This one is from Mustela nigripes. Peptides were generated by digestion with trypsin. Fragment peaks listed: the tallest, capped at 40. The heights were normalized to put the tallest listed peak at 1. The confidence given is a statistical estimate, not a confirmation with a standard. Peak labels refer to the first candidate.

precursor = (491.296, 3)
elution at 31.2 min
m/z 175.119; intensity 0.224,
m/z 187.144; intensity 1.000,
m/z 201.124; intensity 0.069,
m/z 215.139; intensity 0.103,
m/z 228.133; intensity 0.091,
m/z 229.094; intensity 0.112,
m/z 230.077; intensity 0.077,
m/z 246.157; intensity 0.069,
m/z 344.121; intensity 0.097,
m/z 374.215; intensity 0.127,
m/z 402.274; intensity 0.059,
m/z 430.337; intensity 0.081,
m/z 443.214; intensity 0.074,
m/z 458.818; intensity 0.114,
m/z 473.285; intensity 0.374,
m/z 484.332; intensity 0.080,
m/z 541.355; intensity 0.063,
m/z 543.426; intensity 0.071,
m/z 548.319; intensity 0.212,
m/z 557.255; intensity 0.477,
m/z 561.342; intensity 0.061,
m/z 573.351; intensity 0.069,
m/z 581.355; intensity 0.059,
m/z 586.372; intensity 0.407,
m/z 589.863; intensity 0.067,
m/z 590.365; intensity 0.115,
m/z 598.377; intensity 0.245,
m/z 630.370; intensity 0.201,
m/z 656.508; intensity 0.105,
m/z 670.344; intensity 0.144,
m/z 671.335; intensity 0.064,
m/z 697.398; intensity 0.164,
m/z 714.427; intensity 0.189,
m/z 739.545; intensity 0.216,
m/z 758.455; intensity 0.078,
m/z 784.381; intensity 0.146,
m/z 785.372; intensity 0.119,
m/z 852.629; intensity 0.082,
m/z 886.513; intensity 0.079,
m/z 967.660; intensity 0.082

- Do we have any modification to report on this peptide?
  No modification to report.

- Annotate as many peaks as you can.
  175.12  y1
246.16  y2
374.22  y3
473.29  y4
548.32  b5
586.37  y5
697.40  y6-17
714.43  y6
758.46  b7
886.51  b8

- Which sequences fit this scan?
  - LPHVTPLQIVQAR - 0.99